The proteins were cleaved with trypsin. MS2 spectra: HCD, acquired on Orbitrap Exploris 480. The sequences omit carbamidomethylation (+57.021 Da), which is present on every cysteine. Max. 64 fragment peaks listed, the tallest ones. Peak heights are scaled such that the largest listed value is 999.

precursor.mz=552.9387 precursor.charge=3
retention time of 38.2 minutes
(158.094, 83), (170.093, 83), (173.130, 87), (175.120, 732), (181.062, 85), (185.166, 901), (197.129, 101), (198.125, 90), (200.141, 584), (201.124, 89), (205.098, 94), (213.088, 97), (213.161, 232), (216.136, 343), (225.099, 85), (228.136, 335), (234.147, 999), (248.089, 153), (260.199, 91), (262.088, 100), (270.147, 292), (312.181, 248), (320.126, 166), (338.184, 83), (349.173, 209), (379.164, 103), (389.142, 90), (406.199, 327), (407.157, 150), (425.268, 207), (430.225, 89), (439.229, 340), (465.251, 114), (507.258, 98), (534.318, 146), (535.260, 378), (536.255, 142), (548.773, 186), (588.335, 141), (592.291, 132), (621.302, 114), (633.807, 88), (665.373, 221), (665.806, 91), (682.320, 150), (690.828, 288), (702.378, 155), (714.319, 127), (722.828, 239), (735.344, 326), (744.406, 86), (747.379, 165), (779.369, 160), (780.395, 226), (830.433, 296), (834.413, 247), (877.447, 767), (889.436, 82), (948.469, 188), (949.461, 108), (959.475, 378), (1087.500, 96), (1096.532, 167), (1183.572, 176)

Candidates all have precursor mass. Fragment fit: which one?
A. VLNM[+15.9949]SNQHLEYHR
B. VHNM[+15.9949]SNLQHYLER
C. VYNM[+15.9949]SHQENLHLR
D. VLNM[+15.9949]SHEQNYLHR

Choice D, VLNM[+15.9949]SHEQNYLHR.

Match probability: 0.99
Matched peaks:
  175.120 y1+ +R
  312.181 y2+ +H
  425.268 y3+ +L
  588.335 y4+ +Y
  702.378 y5+ +N
  830.433 y6+ +Q
  959.475 y7+ +E
  1096.532 y8+ +H
  548.773 y8++
  1183.572 y9+ +S
  592.291 y9++
  665.806 y10++ +M[+15.9949]
  722.828 y11++ +N
  779.369 y12++ +L
  213.161 b2+ +VL
  158.094 y1-NH3+
  633.807 y10-CH4SO++
  690.828 y11-CH4SO++
  714.319 y11-NH3++
  185.166 a2+